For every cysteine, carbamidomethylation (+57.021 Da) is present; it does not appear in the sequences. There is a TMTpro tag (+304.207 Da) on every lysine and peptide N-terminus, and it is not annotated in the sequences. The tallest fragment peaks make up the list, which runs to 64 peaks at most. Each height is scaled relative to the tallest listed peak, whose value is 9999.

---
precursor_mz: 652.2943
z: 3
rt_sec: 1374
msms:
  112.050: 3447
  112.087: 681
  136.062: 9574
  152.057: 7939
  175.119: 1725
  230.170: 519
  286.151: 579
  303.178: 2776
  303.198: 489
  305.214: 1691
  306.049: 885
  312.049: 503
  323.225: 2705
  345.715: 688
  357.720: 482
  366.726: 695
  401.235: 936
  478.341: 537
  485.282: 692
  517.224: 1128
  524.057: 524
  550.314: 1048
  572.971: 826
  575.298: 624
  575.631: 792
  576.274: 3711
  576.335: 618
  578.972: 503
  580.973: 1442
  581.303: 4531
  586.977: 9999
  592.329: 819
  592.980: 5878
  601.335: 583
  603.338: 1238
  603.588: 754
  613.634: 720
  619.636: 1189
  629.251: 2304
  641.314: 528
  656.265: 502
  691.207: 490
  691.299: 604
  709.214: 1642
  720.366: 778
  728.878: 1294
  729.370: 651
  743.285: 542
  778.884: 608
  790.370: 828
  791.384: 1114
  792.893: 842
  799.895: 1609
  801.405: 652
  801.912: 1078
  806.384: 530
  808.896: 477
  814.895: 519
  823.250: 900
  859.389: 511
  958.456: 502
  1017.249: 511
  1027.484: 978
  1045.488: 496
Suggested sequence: RDRS[+79.9663]VS[+79.9663]VDSGEQR
How sure: firm, 99%
Monoisotopic mass: 1953.8631 Da; Cleavages seen: 6 of 12; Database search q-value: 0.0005; Protein match: B-cell CLL/lymphoma 9-like protein (BCL9L, Q86UU0); Taxon: Homo sapiens
Matched peaks: 112.087 [R-NH3 immonium] | 175.119 [y1] | 286.151 [y2-NH3] | 303.178 [y2] | 305.214 [whole tag] | 357.720 [b3-H2O++] | 366.726 [b3++] | 401.235 [b4-H3PO4++] | 576.274 [y5] | 619.636 [prec-H3PO4+++] | 641.314 [b8-H3PO4++] | 691.299 [y6] | 790.370 [y7] | 859.389 [y8-H3PO4] | 958.456 [y9-H3PO4]

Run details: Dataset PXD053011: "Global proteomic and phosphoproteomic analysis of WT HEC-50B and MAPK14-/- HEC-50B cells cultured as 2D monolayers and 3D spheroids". Biological source: Homo sapiens. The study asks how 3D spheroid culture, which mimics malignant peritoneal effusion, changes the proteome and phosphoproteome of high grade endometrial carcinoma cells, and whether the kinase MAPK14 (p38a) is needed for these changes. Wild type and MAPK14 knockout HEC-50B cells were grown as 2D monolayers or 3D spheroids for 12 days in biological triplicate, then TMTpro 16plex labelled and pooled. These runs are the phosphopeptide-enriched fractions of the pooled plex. The sample: strain: HEC-50B; material: cells; time: 12 days culture; extract: phosphopeptides (Fe-NTA enrichment); mixed conditions: wild type and MAPK14 knockout, 2D monolayer and 3D spheroid; fraction: 2. Digestion of the proteins employed trypsin. Tandem mass spectra were obtained on Orbitrap Exploris 480 by means of HCD fragmentation.